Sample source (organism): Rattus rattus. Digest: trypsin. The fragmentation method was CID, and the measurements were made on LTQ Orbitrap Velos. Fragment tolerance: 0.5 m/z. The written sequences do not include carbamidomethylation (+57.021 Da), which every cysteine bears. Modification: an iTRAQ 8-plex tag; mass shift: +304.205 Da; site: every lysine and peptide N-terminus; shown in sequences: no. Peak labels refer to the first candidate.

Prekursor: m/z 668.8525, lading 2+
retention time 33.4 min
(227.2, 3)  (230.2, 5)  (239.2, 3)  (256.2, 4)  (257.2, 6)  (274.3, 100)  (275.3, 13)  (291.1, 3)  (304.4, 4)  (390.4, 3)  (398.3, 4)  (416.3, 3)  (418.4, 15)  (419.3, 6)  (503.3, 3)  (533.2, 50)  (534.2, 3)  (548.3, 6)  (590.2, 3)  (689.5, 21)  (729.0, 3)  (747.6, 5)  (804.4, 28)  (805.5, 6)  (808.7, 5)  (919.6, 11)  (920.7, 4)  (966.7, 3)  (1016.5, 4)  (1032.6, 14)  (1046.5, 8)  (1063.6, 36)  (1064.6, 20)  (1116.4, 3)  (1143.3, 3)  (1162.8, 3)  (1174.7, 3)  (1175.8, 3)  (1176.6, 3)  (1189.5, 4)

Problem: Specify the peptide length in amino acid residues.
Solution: 9 residues long.

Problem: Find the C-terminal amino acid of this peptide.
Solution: Arginine, symbol R.

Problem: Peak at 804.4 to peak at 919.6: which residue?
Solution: Subtraction gives 115.2, which matches the residue mass of aspartate (D) (115.0).

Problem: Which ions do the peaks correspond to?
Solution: 256.2: y2-H2O | 257.2: y2-NH3 | 274.3: y2 | 390.4: a1 | 418.4: b1 | 419.3: b1 isotope | 503.3: y4 | 533.2: b2 | 534.2: b2 isotope | 689.5: y6 | 747.6: b4 | 804.4: y7 | 805.5: y7 isotope | 919.6: y8 | 920.7: y8 isotope | 1046.5: b7-NH3 | 1063.6: b7 | 1064.6: b7 isotope | 1162.8: b8

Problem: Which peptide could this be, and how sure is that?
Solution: LDDVSNDVR - 99%

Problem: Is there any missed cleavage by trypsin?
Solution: Count: 0.

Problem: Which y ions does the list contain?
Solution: y2, y4, y6, y7 and y8.

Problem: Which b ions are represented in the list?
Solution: b1, b2, b4, b7 and b8.

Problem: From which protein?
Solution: Dynein, axonemal, assembly factor 5 (Dnaaf5, A0ABK0LDA6, Rattus norvegicus), residues 748 to 756.